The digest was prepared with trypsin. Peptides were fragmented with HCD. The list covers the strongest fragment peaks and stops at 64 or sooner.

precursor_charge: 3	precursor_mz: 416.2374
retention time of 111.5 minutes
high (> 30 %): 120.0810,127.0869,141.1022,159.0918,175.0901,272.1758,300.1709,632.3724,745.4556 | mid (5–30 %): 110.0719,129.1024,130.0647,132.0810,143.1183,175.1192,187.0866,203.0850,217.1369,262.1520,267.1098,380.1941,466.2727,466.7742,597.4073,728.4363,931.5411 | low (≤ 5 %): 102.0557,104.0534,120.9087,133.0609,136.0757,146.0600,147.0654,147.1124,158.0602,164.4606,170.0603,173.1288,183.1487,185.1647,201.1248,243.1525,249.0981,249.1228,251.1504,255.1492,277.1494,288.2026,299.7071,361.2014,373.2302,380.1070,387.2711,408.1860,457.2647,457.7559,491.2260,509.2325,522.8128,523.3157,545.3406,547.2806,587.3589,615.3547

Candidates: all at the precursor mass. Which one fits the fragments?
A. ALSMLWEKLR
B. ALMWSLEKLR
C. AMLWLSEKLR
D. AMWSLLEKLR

C: AMLWLSEKLR.

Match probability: 99%
Explained peaks: 175.1192 = y1+, 288.2026 = y2+, 545.3406 = y4+, 632.3724 = y5+, 745.4556 = y6+, 373.2302 = y6++, 931.5411 = y7+, 466.2727 = y7++, 522.8128 = y8++, 203.0850 = b2+, 728.4363 = y6-NH3+, 457.2647 = y7-H2O++, 457.7559 = y7-NH3++, 175.0901 = a2+, 102.0557 = imm E, 104.0534 = imm M, 159.0918 = imm W, 466.7742 = y7++ isotope, 523.3157 = y8++ isotope